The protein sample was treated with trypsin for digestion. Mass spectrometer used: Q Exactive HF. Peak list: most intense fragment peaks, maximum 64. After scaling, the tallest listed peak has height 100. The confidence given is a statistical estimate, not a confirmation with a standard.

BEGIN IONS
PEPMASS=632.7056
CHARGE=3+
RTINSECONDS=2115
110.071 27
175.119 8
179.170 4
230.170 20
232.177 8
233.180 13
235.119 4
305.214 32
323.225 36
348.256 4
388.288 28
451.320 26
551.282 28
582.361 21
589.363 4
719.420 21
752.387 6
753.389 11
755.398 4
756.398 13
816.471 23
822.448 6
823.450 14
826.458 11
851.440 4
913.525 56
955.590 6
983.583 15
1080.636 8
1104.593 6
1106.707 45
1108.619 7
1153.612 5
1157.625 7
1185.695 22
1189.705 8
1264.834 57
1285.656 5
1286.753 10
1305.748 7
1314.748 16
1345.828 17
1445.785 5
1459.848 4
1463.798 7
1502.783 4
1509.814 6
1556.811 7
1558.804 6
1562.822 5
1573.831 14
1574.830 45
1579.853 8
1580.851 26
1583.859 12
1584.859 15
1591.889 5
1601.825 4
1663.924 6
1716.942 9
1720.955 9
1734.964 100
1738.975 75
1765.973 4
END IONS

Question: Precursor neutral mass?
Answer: 1895.095 Da. Working: subtract the proton mass 1.00728 from the m/z, then multiply by 3.

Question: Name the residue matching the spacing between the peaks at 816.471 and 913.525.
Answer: Taking the difference yields 97.054, in agreement with proline (P), residue mass 97.053.

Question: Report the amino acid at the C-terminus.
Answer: The residue is lysine (K).

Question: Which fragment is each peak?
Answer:
451.320,y1 +K[+304.2071]
582.361,y2 +M
719.420,y3 +H
816.471,y4 +P
913.525,y5 +P
1345.828,y6 +K[+304.2071]
551.282,b2 +[+304.2071]-MD
983.583,b3 +K[+304.2071]
1080.636,b4 +P
1314.748,b6 +PH
1445.785,b7 +M
955.590,a3
1286.753,a6
110.071,imm(H)
305.214,intact tag

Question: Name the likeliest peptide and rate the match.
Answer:
1. [+304.2071]-MDK[+304.2071]PPHMK[+304.2071] (confidence 99%)